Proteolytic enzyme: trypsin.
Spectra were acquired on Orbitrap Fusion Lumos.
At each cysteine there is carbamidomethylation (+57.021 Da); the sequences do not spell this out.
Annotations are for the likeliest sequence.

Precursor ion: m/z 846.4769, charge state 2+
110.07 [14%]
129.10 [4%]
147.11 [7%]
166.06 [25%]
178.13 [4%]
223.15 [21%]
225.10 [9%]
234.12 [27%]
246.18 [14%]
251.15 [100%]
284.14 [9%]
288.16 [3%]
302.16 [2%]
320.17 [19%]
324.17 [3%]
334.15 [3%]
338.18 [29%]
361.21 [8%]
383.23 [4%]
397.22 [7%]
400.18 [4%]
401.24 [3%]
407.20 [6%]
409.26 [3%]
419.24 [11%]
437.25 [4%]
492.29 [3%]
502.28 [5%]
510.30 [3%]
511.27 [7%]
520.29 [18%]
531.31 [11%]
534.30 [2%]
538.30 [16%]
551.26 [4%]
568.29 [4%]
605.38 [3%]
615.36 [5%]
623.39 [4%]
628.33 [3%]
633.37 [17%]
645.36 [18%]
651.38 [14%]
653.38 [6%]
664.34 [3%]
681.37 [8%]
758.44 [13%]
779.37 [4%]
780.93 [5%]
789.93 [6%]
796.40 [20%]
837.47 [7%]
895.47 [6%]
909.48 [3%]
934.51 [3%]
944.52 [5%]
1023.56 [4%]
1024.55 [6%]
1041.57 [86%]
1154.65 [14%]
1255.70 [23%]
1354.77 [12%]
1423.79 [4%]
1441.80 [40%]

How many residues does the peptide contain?
Peptide length = 15 residues.

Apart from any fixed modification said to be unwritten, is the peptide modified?
No modification to report.

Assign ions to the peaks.
110.07  imm H
129.10  y1-H2O
147.11  y1
223.15  a2
225.10  HS internal
246.18  y2
251.15  b2
284.14  PW internal
288.16  SVT internal
320.17  b3-H2O
324.17  HSV internal
338.18  b3
361.21  y3
397.22  LPW internal
400.18  NGID internal
401.24  SVTL internal
409.26  a4
419.24  b4-H2O
437.25  b4
510.30  a5
511.27  PWLN internal
520.29  b5-H2O
531.31  y5
538.30  b5
568.29  PWLNG internal
623.39  a6
628.33  y6-NH3
633.37  b6-H2O
645.36  y6
651.38  b6
681.37  PWLNGI internal
758.44  y7
780.93  y14-H2O++
789.93  y14++
837.47  prec-H2O++
934.51  b8
944.52  y8
1023.56  y9-H2O
1024.55  y9-NH3
1041.57  y9
1154.65  y10
1255.70  y11
1354.77  y12
1423.79  y13-H2O
1441.80  y13

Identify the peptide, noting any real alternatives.
* LHSVTLPWLNGIDVK 99%

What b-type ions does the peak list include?
b2, b3, b4, b5, b6 and b8.

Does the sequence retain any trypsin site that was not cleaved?
Missed sites: 0.

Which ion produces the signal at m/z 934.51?
The ion observed at m/z 934.51 is b8. It represents the first 8 residues (LHSVTLPW), charge 1+.

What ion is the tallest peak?
m/z 251.15: b2, the first 2 residues (LH), charge 1+.